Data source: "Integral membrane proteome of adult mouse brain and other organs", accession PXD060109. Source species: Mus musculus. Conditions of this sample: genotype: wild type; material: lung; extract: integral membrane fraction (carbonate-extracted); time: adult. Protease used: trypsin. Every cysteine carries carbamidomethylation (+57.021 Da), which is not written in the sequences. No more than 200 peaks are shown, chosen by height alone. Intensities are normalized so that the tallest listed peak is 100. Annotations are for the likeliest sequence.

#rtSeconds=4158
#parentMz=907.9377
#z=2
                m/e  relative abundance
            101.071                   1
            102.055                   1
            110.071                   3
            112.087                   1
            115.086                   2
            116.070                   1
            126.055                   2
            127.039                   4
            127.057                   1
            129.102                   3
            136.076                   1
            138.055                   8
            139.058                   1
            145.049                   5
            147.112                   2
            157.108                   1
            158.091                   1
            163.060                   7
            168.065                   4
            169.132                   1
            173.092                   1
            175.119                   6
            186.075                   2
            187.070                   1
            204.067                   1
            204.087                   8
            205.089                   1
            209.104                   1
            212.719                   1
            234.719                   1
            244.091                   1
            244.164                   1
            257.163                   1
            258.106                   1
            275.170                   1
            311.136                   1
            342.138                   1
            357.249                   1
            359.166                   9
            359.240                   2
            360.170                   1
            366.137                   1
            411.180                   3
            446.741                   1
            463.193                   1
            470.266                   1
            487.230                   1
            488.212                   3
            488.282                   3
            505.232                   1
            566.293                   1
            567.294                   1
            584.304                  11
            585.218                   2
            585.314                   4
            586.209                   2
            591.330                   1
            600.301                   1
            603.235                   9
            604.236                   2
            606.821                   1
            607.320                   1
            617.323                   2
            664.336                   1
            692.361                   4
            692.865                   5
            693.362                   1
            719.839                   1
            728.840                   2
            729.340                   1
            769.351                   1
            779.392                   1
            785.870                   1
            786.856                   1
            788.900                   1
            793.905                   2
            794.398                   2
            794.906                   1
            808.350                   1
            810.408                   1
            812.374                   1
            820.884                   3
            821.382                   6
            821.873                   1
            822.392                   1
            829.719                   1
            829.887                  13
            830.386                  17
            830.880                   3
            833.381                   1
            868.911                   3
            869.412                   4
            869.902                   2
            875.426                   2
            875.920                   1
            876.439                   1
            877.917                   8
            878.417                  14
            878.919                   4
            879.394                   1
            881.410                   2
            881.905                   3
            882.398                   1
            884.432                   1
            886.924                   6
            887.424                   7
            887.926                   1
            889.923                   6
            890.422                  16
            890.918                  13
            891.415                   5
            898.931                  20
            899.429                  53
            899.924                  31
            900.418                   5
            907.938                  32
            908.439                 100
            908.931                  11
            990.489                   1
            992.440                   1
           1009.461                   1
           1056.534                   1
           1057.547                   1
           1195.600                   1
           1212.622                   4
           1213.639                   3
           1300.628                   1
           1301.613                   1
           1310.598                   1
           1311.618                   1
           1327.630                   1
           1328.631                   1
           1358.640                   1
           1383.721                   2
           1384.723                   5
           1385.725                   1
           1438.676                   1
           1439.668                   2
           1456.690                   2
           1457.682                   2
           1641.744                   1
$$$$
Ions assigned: 175.12 -> y1+ +R, 359.24 -> y3+ +LA, 488.28 -> y4+ +E, 617.32 -> y5+ +E, 1212.62 -> y9+, 606.82 -> y9++, 664.34 -> y10++ +D, 1456.69 -> y11+ +E, 829.89 -> y13++ +SD, 359.17 -> b3+ +RSD, 488.21 -> b4+ +E, 603.24 -> b5+ +D, 879.39 -> b7+ +YL, 820.88 -> b13++, 157.11 -> y1-H2O+, 158.09 -> y1-NH3+, 470.27 -> y4-H2O+, 600.30 -> y5-NH3+, 1195.60 -> y9-NH3+, 1438.68 -> y11-H2O+, 1439.67 -> y11-NH3+, 719.84 -> y11-H2O++, 1641.74 -> y13-NH3+, 821.38 -> y13-NH3++, 342.14 -> b3-NH3+, 585.22 -> b5-H2O+, 586.21 -> b5-NH3+, 812.37 -> b13-NH3++, 898.93 -> precursor-H2O++, 899.43 -> precursor-NH3++, 907.94 -> precursor++, 102.06 -> E immonium, 112.09 -> R-NH3 immonium, 136.08 -> Y immonium, 360.17 -> b3+ isotope, 604.24 -> b5+ isotope, 607.32 -> y9++ isotope, 830.39 -> y13++ isotope, 899.92 -> precursor-NH3++ isotope, 900.42 -> precursor-NH3++ 2nd isotope, 1457.68 -> y11+ isotope
Ranked matches:
* RSDEDYLYREELAR [very high, 99%]
Precursor mass error: +0.7 ppm; Share of listed intensity explained: 41%; Cleavages seen: 9 of 13; Protein match: NADPH--cytochrome P450 reductase (Por, P37040); Location: 568-581; Organism: Mus musculus; Precursor neutral mass: 1813.861 Da